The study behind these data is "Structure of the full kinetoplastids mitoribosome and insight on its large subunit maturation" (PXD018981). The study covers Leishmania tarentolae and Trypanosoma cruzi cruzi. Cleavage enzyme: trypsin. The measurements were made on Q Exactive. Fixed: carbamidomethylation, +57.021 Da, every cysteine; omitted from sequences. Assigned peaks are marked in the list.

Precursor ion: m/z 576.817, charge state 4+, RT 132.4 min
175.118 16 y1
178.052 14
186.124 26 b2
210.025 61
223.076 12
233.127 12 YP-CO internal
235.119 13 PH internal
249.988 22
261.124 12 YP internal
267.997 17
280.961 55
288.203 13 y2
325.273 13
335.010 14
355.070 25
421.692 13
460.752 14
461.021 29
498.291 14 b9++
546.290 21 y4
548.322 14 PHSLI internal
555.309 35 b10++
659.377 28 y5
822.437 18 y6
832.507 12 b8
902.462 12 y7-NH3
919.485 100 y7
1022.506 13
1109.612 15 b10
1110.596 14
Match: GKVPHSLIYNIYPYLEEIR, 99%
PTMs: none
Monoisotopic mass: 2303.2314 Da
Cleavages seen: 10 of 18